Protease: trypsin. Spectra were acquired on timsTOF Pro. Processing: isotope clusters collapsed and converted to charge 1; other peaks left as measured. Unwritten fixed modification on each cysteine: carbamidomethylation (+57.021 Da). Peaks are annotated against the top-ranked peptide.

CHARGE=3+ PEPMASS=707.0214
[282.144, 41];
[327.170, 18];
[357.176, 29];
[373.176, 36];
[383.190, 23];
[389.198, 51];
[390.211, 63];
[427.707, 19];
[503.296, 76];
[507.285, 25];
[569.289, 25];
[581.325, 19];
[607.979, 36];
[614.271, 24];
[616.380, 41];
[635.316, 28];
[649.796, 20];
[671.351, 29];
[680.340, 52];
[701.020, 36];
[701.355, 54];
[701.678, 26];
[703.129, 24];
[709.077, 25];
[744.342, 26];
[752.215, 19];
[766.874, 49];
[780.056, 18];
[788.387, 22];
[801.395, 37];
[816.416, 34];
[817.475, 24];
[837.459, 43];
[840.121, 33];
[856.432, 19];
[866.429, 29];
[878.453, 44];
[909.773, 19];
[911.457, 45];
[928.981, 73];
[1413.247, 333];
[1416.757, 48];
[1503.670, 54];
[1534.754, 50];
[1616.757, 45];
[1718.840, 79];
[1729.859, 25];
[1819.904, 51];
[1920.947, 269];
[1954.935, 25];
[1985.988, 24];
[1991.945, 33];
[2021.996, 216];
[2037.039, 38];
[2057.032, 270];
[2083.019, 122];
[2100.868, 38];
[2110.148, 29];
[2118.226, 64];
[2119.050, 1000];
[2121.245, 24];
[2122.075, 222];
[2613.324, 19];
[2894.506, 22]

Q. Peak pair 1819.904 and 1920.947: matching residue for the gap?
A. Difference 101.043, in line with threonine (T) (residue mass 101.048).

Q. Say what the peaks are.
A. precursor 2119.050, y16 1920.947, y17 2021.996, y14 1718.840, y4 503.296, y3 390.211, b13 1503.670, precursor-NH3³⁺ 701.355, y15 1819.904, y12²⁺ 766.874, b14 1616.757, b3-H2O 282.144, y5 616.380, precursor-H2O³⁺ 701.020, y13²⁺ 816.416, b6-H2O 569.289, y8²⁺ 507.285, b15 1729.859, b17-H2O 1954.935, b4-H2O 383.190, b15-H2O²⁺ 856.432

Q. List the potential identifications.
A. PTTTSVQDEFM(+15.99)HLLLWGK [98%]

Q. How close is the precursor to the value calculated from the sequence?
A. Expected m/z 707.0225; deviation -1.5 ppm.